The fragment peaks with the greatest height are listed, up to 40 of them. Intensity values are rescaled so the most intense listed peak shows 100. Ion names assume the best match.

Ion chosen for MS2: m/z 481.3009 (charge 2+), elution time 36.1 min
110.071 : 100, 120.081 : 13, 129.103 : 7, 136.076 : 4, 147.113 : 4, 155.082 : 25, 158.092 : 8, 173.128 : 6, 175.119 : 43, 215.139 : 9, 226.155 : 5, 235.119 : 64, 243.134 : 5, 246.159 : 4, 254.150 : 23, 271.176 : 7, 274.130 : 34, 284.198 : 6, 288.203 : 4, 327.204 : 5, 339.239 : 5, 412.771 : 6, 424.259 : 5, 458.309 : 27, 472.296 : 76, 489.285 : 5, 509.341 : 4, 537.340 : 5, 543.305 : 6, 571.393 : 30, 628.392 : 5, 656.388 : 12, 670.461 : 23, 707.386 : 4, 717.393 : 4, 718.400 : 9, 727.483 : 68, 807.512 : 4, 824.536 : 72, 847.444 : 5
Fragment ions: 110.071 = Imm-H, 155.082 = int(PG), 158.092 = y1-NH3, 175.119 = y1, 235.119 = b2, 254.150 = int(PGV), 271.176 = y2-NH3, 274.130 = b3-H2O, 284.198 = int(IGL), 288.203 = y2, 327.204 = int(GVIG), 412.771 = y8 2+, 424.259 = int(PGVIG), 458.309 = y4, 472.296 = prec-H2O 2+, 537.340 = int(PGVIGL), 543.305 = b6-H2O, 571.393 = y5, 656.388 = b7-H2O, 670.461 = y6, 727.483 = y7, 807.512 = y8-NH3, 824.536 = y8
Candidates, best first:
1. HPGVIGLLR: 0.99
Modifications: none; Precursor error: +0.4 ppm; Intensity explained: 87%; Stretches of unproven order: G6-L7

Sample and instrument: Sample details: run type: standard. Ions fragmented via HCD. Sample: chemically synthesised peptides.